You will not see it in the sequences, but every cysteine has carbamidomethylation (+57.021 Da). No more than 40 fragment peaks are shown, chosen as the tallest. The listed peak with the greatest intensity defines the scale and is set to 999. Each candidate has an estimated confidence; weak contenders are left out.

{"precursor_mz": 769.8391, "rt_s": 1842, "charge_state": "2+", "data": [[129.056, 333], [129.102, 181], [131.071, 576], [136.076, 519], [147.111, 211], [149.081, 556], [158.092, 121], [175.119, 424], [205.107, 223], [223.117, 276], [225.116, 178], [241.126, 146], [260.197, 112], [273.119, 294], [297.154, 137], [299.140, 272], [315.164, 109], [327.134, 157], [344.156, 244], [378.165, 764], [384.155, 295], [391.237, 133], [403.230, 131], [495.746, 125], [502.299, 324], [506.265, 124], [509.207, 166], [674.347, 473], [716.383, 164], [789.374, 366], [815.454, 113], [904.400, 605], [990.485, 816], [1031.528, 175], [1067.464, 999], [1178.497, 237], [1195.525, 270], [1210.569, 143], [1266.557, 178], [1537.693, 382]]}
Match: ASNAQYDDGDVLDR
Match confidence: firm
PTMs: none
Share of listed intensity explained: 44%
Backbone bonds with an ion: 9 of 13
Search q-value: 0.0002
Observed mass: 1537.664 Da
Identified fragments:
m/z 175.12: y1
m/z 403.23: y3
m/z 502.30: y4
m/z 674.35: y6
m/z 789.37: y7
m/z 904.40: y8
m/z 1067.46: y9
m/z 1195.53: y10
m/z 1266.56: y11
m/z 273.12: b3
m/z 344.16: b4
m/z 158.09: y1-NH3
m/z 1178.50: y10-NH3
m/z 327.13: b4-NH3
m/z 136.08: Imm-Y

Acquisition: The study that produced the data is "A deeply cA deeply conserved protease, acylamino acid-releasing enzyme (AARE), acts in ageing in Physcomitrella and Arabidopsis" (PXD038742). Experimental condition: organism: Physcomitrella patens. The proteins were cleaved with trypsin. Note that the instrument was Q Exactive.